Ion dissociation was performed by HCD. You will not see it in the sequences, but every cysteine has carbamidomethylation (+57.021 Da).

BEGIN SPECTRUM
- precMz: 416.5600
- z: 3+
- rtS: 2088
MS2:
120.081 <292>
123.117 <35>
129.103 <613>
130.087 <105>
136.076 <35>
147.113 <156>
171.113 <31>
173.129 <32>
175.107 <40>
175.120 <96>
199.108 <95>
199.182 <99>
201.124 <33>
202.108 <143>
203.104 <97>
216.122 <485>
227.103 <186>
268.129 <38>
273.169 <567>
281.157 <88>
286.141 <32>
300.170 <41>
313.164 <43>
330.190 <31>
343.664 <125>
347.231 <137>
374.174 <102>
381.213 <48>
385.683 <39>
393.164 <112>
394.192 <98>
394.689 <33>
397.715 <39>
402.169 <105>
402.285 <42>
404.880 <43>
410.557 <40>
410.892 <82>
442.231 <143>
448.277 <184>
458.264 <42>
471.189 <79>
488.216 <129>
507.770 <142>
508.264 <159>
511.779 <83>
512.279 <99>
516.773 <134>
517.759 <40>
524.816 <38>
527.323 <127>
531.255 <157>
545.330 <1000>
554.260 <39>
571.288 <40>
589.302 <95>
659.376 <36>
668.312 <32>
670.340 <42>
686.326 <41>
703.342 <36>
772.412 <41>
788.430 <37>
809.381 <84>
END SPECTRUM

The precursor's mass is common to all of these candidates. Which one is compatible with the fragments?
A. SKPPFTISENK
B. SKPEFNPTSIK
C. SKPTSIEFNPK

Answer: B, SKPEFNPTSIK.

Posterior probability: 99%
Fragment ions: 120.08 imm(F) | 129.10 y1-H2O | 130.09 y1-NH3 | 147.11 y1 | 173.13 internal SI-CO | 199.11 b2-NH3 | 201.12 internal SI | 227.10 internal PE | 268.13 internal PTS-H2O | 273.17 y5(2+) | 286.14 internal PTS | 330.19 y6(2+) | 343.66 b6-NH3(2+) | 347.23 y3 | 374.17 internal PEF | 410.56 parent-H2O(3+) | 442.23 b4 | 448.28 y4 | 488.22 internal PEFN | 507.77 y9-H2O(2+) | 508.26 y9-NH3(2+) | 516.77 y9(2+) | 527.32 y5-H2O | 545.33 y5 | 571.29 b5-H2O | 589.30 b5 | 659.38 y6 | 703.34 b6 | 788.43 y7-H2O